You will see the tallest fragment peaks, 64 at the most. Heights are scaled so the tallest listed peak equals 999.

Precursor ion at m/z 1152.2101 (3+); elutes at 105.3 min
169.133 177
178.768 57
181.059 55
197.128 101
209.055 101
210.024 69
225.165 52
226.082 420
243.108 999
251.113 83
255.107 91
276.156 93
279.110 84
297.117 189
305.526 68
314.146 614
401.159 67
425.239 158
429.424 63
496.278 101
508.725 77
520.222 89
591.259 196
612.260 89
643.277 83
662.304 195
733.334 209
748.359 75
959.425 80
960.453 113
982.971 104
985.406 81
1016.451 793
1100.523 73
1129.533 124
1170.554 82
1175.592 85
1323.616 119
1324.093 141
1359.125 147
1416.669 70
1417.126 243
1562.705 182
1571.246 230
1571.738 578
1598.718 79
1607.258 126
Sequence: NQAPVLDAPFANHLGNGYSASSNLPE(+57.02)AAADEEK
Estimated confidence: about even, 40%
Precursor neutral mass: 3453.608 Da
Peaks accounted for:
m/z 276.156: y2
m/z 520.222: y4
m/z 591.259: y5
m/z 662.304: y6
m/z 733.334: y7
m/z 1016.451: y9
m/z 508.725: y9++
m/z 1129.533: y10
m/z 1323.616: y25++
m/z 1359.125: y26++
m/z 1571.246: y30++
m/z 243.108: b2
m/z 314.146: b3
m/z 1562.705: y30-NH3++
m/z 226.082: b2-NH3
m/z 297.117: b3-NH3
m/z 169.133: int. PV-CO
m/z 197.128: int. PV
m/z 425.239: int. PVLD
m/z 496.278: int. PVLDA
m/z 612.260: int. PE(+57.02)AAAD
m/z 1571.738: y30++ iso1

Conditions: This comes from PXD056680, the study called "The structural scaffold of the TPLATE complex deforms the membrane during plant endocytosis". Sample origin: Arabidopsis thaliana. The study determines the structure and flexibility of the plant TPLATE endocytic complex by integrative structural approaches including crosslinking mass spectrometry. The digestion used trypsin.